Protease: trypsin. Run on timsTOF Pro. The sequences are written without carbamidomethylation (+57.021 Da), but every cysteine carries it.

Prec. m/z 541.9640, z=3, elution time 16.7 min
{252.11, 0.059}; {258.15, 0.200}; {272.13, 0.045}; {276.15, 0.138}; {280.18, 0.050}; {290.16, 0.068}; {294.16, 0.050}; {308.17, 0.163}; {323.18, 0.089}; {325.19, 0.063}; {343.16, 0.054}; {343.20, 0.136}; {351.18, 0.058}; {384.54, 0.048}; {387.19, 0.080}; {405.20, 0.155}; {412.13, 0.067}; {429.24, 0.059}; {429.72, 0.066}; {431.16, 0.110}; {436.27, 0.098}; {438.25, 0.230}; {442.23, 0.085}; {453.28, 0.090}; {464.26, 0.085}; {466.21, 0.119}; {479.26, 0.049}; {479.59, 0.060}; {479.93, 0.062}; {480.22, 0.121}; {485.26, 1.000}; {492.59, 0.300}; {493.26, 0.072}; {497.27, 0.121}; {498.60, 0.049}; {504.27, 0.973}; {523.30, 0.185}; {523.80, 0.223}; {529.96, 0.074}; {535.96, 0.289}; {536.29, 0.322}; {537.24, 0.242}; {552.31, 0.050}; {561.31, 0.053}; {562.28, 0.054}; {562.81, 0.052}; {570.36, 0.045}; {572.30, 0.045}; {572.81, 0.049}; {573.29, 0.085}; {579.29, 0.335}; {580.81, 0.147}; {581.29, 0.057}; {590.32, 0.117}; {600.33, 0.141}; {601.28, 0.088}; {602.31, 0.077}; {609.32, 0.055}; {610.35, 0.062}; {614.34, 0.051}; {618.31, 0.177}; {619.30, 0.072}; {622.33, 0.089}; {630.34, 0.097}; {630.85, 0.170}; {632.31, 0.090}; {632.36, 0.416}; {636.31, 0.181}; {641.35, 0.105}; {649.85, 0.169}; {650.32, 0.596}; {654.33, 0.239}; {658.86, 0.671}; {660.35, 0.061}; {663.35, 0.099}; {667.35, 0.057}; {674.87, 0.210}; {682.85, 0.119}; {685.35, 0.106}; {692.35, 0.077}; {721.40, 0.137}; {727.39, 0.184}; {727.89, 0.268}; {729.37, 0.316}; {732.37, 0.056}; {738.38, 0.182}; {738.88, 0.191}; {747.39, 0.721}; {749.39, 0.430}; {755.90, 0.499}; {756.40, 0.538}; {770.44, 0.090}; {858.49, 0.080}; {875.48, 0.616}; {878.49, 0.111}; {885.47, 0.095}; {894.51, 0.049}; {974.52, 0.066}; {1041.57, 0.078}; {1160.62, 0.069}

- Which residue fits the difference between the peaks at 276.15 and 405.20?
  Spacing 129.05 -> glutamate (E), residue mass 129.04.

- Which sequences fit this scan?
  IGHGVDAVKDKVEQ(+0.98)K, 0.98

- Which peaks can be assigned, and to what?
  m/z 276.15: y2
m/z 405.20: y3
m/z 504.27: y4
m/z 632.36: y5
m/z 747.39: y6
m/z 875.48: y7
m/z 438.25: y7 2+
m/z 523.30: y9 2+
m/z 1160.62: y10
m/z 580.81: y10 2+
m/z 630.34: y11 2+
m/z 658.86: y12 2+
m/z 727.39: y13 2+
m/z 485.26: y13 3+
m/z 755.90: y14 2+
m/z 308.17: b3
m/z 464.26: b5
m/z 579.29: b6
m/z 650.32: b7
m/z 749.39: b8
m/z 610.35: b12 2+
m/z 674.87: b13 2+
m/z 258.15: y2-H2O
m/z 387.19: y3-H2O
m/z 614.34: y5-H2O
m/z 729.37: y6-H2O
m/z 429.24: y7-H2O 2+
m/z 572.30: y10-NH3 2+
m/z 649.85: y12-H2O 2+
m/z 290.16: b3-H2O
m/z 632.31: b7-H2O
m/z 280.18: a3
m/z 436.27: a5
m/z 622.33: a7
m/z 721.40: a8
m/z 535.96: precursor-H2O 3+
m/z 536.29: precursor-NH3 3+
m/z 252.11: internal-GHG
m/z 272.13: internal-GVD
m/z 294.16: internal-HGV
m/z 343.16: internal-GVDA
m/z 343.20: internal-VKD
m/z 351.18: internal-GHGV
m/z 523.80: y9 2+ 13C
m/z 727.89: y13 2+ 13C
m/z 756.40: y14 2+ 13C